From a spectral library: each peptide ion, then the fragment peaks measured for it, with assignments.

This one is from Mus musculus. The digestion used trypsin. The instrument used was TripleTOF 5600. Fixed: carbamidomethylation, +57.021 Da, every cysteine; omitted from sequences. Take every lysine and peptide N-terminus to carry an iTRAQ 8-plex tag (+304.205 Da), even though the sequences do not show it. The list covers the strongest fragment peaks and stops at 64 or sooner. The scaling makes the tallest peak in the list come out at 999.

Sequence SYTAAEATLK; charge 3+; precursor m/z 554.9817
102.056[112] <imm. E>
129.104[45]
136.076[160] <imm. Y>
141.091[76]
141.102[93]
143.103[174]
145.102[165]
145.113[79]
147.109[124]
155.080[65]
158.081[48]
159.104[91]
160.089[375]
161.112[48]
162.095[123]
163.112[44]
166.102[59]
173.094[115]
183.077[66] <int AE-H2O>
187.144[110]
188.150[44]
201.088[152] <int AE>
201.182[419]
203.186[188]
205.191[90]
219.192[327]
221.194[150]
223.202[68]
233.136[57]
284.123[49]
305.205[113]
305.208[52]
305.218[118]
374.234[199]
392.243[338] <b1>
451.315[999] <y1>
527.317[101] <a2>
537.294[132] <b2-H2O>
564.383[88]
564.404[302] <y2>
612.337[109]
628.357[86] <a3>
638.341[545]
638.345[138] <b3-H2O>
638.363[158]
656.324[105]
656.354[409] <b3>
656.381[97]
665.447[223] <y3>
683.361[53]
699.402[76]
709.377[318] <b4-H2O>
709.405[53]
727.385[430] <b4>
727.401[44]
727.406[296]
728.431[52]
736.487[117] <y4>
798.426[585] <b5>
798.460[87]
798.478[64]
927.467[325] <b6>
998.495[65] <b7>
998.533[78]
Confidence: 90%

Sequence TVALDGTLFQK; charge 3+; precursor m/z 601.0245
129.103[56]
141.095[143]
145.103[147]
147.110[185]
159.089[73]
160.087[61]
165.103[68]
201.183[419]
203.184[244]
205.189[114]
219.194[244]
221.193[149]
223.201[66]
228.097[55]
229.119[84] <int LD>
238.083[60]
256.094[131]
258.148[69]
276.131[54] <int FQ>
298.157[66]
300.152[58] <int ALD>
305.209[183] <whole tag>
342.151[54]
344.166[81]
362.227[103]
388.249[340]
406.256[487] <b1>
451.316[713] <y1>
459.321[68]
461.305[61]
477.320[66]
477.339[86]
487.307[111]
487.324[126]
505.326[551] <b2>
548.358[63]
548.375[74] <a3>
552.373[63]
558.347[58] <b3-H2O>
561.353[75]
561.367[73] <y2-H2O>
562.347[461] <y2-NH3>
576.363[999] <b3>
577.353[63]
577.370[106] <b3 iso1>
579.375[197] <y2>
689.417[82]
689.450[371] <b4>
726.417[168]
726.442[320] <y3>
727.459[56]
804.446[112]
804.483[264]
805.470[53]
839.519[64] <y4>
861.495[244] <b6>
861.534[59]
918.507[61]
934.549[74] <a7>
944.505[237]
944.542[380]
962.544[179] <b7>
962.579[86]
1029.625[68]
Confidence: 99%

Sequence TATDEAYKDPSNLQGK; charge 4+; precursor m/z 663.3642
136.074[210] <imm. Y>
141.089[89]
141.098[89]
143.102[226]
145.095[92]
145.110[155]
147.109[145]
157.098[89]
158.088[107]
160.086[585]
162.091[121]
201.180[496]
203.184[204]
205.195[129]
217.081[105] <int TD>
219.193[358]
221.194[137]
223.200[105]
245.070[99]
299.130[89]
305.207[138]
323.215[89]
338.179[95]
362.227[105]
388.243[170]
406.257[310] <b1>
412.213[97]
451.313[196] <y1>
477.293[202] <b2>
508.334[999] <y2>
527.241[91]
548.330[186] <int KD>
560.329[97] <b3-H2O>
576.333[97]
578.346[185] <b3>
618.388[121] <y3-H2O>
619.355[129]
620.380[87]
636.400[340] <y3>
675.353[136] <b4-H2O>
693.369[618] <b4>
711.416[80]
749.472[91] <y4>
794.424[186]
802.404[178]
822.393[163]
822.415[380] <b5>
822.436[81]
846.451[105]
865.460[83]
893.436[366]
893.458[188] <b6>
893.476[146]
894.505[89]
951.500[113] <b12^2>
1013.550[101]
1026.495[85]
1047.598[101] <y7>
1055.521[129]
1056.491[80]
1299.637[145]
1488.820[217] <b8>
1585.840[99] <b9-H2O>
1603.838[462] <b9>
Confidence: 99%

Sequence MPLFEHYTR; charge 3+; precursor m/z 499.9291
104.052[49] <imm. M>
110.071[423] <imm. H>
136.075[106] <imm. Y>
139.083[33]
141.093[129]
141.107[39]
143.102[130]
145.101[80]
145.109[80]
147.107[85]
153.109[164]
156.083[36]
158.080[54]
158.096[54]
160.089[215]
161.113[51]
162.095[83]
163.110[85]
171.058[63]
172.124[42]
175.118[190] <y1>
183.149[112]
188.145[36]
201.183[155]
203.183[67]
211.148[77]
215.128[36]
219.194[88]
221.101[78]
221.191[40]
237.126[44]
249.098[129] <int EH-H2O>
259.141[41] <y2-NH3>
267.106[90] <int EH>
273.134[109] <int HY-CO>
276.165[136] <y2>
301.128[137] <int HY>
304.217[72]
304.237[36]
305.211[215] <whole tag>
317.181[50]
323.217[80]
331.196[33]
395.214[42]
408.255[148] <a1>
412.168[37]
414.175[111] <int FEH>
418.295[62]
422.202[41] <y3-NH3>
436.247[999] <b1>
439.228[216] <y3>
451.314[68]
559.263[77] <y4-NH3>
576.284[259]
576.290[78] <y4>
576.313[44]
577.274[36]
618.388[49] <a3>
646.388[130] <b3>
705.322[166] <y5>
793.445[36] <b4>
852.396[328] <y6>
965.477[119] <y7>
1062.521[78] <y8>
Confidence: 99%

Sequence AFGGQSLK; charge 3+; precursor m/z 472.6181
129.067[43]
129.102[43]
130.086[33]
132.079[57]
139.089[45]
141.093[107]
143.101[92]
145.099[47]
145.108[84]
147.109[116]
149.116[40]
153.065[29]
158.082[31]
159.104[61]
160.088[264]
161.110[46]
162.095[95]
163.112[47]
171.059[42]
171.077[28]
173.129[127]
181.061[34]
186.088[45] <int GQ>
188.148[72]
198.086[57]
199.072[48]
201.183[319]
203.184[210]
205.098[69] <int FG>
205.191[94]
215.124[49]
219.194[175]
221.195[110]
223.200[37]
238.083[35]
243.112[31]
262.121[33]
262.162[33]
266.152[27]
290.672[40]
304.227[86]
305.210[142]
305.212[52] <whole tag>
348.251[81] <a1>
348.264[29]
375.244[53]
376.247[999] <b1>
450.312[31]
451.315[723] <y1>
495.321[138] <a2>
523.318[248] <b2>
564.398[174] <y2>
580.338[284] <b3>
609.354[28]
609.372[30]
637.357[231] <b4>
651.427[149] <y3>
651.455[51]
654.384[88]
737.423[38] <a5>
765.405[107]
765.426[98] <b5>
834.439[149] <b6-H2O>
852.448[47] <b6>
Confidence: 99%